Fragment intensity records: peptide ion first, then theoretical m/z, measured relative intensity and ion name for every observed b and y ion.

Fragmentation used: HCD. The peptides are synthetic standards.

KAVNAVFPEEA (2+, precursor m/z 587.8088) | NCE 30
219.098 ; intensité 12 y2
299.208 ; intensité 6 b3
348.140 ; intensité 3 y3
365.716 ; intensité 6 b7(2+)
414.242 ; intensité 4 b8(2+)
445.193 ; intensité 49 y4
484.288 ; intensité 7 b5
583.356 ; intensité 36 b6
592.261 ; intensité 16 y5
730.425 ; intensité 100 b7
827.477 ; intensité 4 b8
956.520 ; intensité 47 b9
1085.563 ; intensité 4 b10

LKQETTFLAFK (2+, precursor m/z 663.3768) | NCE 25
147.113 ; intensité 8 y1
242.186 ; intensité 52 b2
294.181 ; intensité 13 y2
365.218 ; intensité 10 y3
370.245 ; intensité 18 b3
478.302 ; intensité 5 y4
481.271 ; intensité 1 b8(2+)
499.287 ; intensité 5 b4
542.787 ; intensité 7 y9(2+)
600.335 ; intensité 3 b5
606.835 ; intensité 55 y10(2+)
625.371 ; intensité 6 y5
701.383 ; intensité 1 b6
726.419 ; intensité 8 y6
827.466 ; intensité 18 y7
848.451 ; intensité 3 b7
956.509 ; intensité 34 y8
961.535 ; intensité 5 b8
1032.572 ; intensité 8 b9
1084.567 ; intensité 100 y9
1179.641 ; intensité 6 b10

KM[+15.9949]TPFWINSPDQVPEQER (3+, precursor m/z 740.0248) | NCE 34
175.119 ; intensité 9 y1
276.138 ; intensité 3 b2
304.162 ; intensité 2 y2
329.661 ; intensité 14 y5(2+)
377.185 ; intensité 6 b3
404.197 ; intensité 1 b6(2+)
432.220 ; intensité 11 y3
549.265 ; intensité 4 y9(2+)
561.263 ; intensité 7 y4
621.307 ; intensité 8 b5
658.315 ; intensité 100 y5
757.384 ; intensité 12 y6
807.386 ; intensité 13 b6
885.442 ; intensité 14 y7
920.470 ; intensité 6 b7
1000.469 ; intensité 8 y8
1034.513 ; intensité 4 b8
1097.522 ; intensité 22 y9
1121.545 ; intensité 3 b9
1184.554 ; intensité 5 y10
1298.597 ; intensité 7 y11

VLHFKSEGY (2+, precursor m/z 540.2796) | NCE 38
182.081 ; intensité 53 y1
213.160 ; intensité 7 b2
239.103 ; intensité 37 y2
350.219 ; intensité 46 b3
368.145 ; intensité 2 y3
434.203 ; intensité 100 y7(2+)
455.177 ; intensité 5 y4
490.745 ; intensité 10 y8(2+)
497.287 ; intensité 6 b4
583.272 ; intensité 43 y5
625.382 ; intensité 1 b5
730.341 ; intensité 53 y6
841.457 ; intensité 1 b7
867.400 ; intensité 30 y7
980.484 ; intensité 2 y8

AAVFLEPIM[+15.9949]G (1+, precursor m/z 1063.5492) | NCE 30
223.075 ; intensité 47 y2
242.150 ; intensité 13 b3
336.159 ; intensité 13 y3
389.218 ; intensité 12 b4
433.212 ; intensité 100 y4
502.302 ; intensité 6 b5
562.254 ; intensité 5 y5
631.345 ; intensité 4 b6
675.338 ; intensité 2 y6
728.398 ; intensité 2 b7

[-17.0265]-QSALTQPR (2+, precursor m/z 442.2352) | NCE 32
175.119 ; intensité 14 y1
199.071 ; intensité 3 b2
251.143 ; intensité 2 y4(2+)
270.108 ; intensité 2 b3
272.172 ; intensité 53 y2
307.685 ; intensité 2 y5(2+)
383.193 ; intensité 7 b4
400.230 ; intensité 30 y3
484.240 ; intensité 10 b5
501.278 ; intensité 100 y4
614.362 ; intensité 17 y5
685.399 ; intensité 5 y6

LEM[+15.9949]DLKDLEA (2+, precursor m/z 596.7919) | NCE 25
219.098 ; intensité 21 y2
243.134 ; intensité 78 b2
332.182 ; intensité 3 y3
390.169 ; intensité 17 b3
431.205 ; intensité 24 b7(2+)
447.209 ; intensité 2 y4
475.729 ; intensité 25 y8(2+)
487.747 ; intensité 20 b8(2+)
505.196 ; intensité 19 b4
540.250 ; intensité 23 y9(2+)
552.268 ; intensité 100 b9(2+)
575.304 ; intensité 25 y5
618.280 ; intensité 38 b5
688.388 ; intensité 15 y6
746.375 ; intensité 5 b6
803.415 ; intensité 33 y7
861.402 ; intensité 49 b7
950.450 ; intensité 91 y8
974.486 ; intensité 71 b8
1079.493 ; intensité 14 y9
1103.529 ; intensité 22 b9

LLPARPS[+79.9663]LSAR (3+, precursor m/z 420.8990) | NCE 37
175.119 ; intensité 100 y1
227.175 ; intensité 28 b2
246.156 ; intensité 32 y2
333.188 ; intensité 6 y3
446.272 ; intensité 6 y4

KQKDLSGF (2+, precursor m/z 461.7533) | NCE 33
166.086 ; intensité 100 y1
223.108 ; intensité 63 y2
257.161 ; intensité 11 b2
307.187 ; intensité 2 b5(2+)
310.140 ; intensité 13 y3
379.214 ; intensité 3 b7(2+)
385.256 ; intensité 7 b3
423.224 ; intensité 2 y4
500.283 ; intensité 7 b4
613.367 ; intensité 12 b5
666.346 ; intensité 26 y6
700.399 ; intensité 13 b6
757.420 ; intensité 14 b7
794.404 ; intensité 16 y7

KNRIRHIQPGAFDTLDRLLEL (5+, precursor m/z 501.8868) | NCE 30
132.102 ; intensité 80 y1
261.145 ; intensité 10 y2
349.549 ; intensité 7 b8(3+)
400.907 ; intensité 15 b10(3+)
424.586 ; intensité 21 b11(3+)
459.791 ; intensité 5 b7(2+)
473.609 ; intensité 5 b12(3+)
511.951 ; intensité 45 b13(3+)
523.820 ; intensité 32 b8(2+)
545.634 ; intensité 26 b14(3+)
600.857 ; intensité 24 b10(2+)
636.376 ; intensité 85 b11(2+)
643.414 ; intensité 6 y5
673.705 ; intensité 98 b17(3+)
709.910 ; intensité 36 b12(2+)
711.399 ; intensité 100 b18(3+)
749.094 ; intensité 66 b19(3+)
758.441 ; intensité 40 y6
767.423 ; intensité 72 b13(2+)
817.947 ; intensité 8 b14(2+)
871.525 ; intensité 6 y7

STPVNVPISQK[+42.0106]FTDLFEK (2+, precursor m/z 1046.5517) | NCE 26
147.113 ; intensité 2 y1
276.155 ; intensité 3 y2
286.140 ; intensité 2 b3
385.208 ; intensité 4 b4
423.224 ; intensité 6 y3
499.251 ; intensité 7 b5
536.308 ; intensité 4 y4
598.320 ; intensité 28 b6
599.311 ; intensité 7 y9(2+)
651.335 ; intensité 3 y5
747.896 ; intensité 15 y12(2+)
752.383 ; intensité 4 y6
797.430 ; intensité 3 y13(2+)
808.456 ; intensité 1 b8
899.451 ; intensité 6 y7
952.512 ; intensité 30 y16(2+)
1069.556 ; intensité 4 y8
1197.615 ; intensité 3 y9
1284.647 ; intensité 12 y10
1397.731 ; intensité 2 y11
1494.784 ; intensité 100 y12
1593.852 ; intensité 6 y13
1707.895 ; intensité 4 y14

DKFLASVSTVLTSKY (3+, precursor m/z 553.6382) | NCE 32
182.081 ; intensité 100 y1
199.108 ; intensité 2 y3(2+)
244.129 ; intensité 9 b2
288.163 ; intensité 4 b5(2+)
306.174 ; intensité 7 y5(2+)
310.176 ; intensité 29 y2
331.679 ; intensité 2 b6(2+)
355.708 ; intensité 2 y6(2+)
381.213 ; intensité 6 b7(2+)
391.198 ; intensité 5 b3
397.208 ; intensité 29 y3
406.232 ; intensité 3 y7(2+)
424.729 ; intensité 3 b8(2+)
498.256 ; intensité 70 y4
504.282 ; intensité 10 b4
575.319 ; intensité 16 b5
611.340 ; intensité 84 y5
662.351 ; intensité 28 b6
675.369 ; intensité 2 b13(2+)
710.408 ; intensité 22 y6
761.419 ; intensité 14 b7
811.456 ; intensité 13 y7
898.488 ; intensité 16 y8
949.499 ; intensité 7 b9
1048.567 ; intensité 6 b10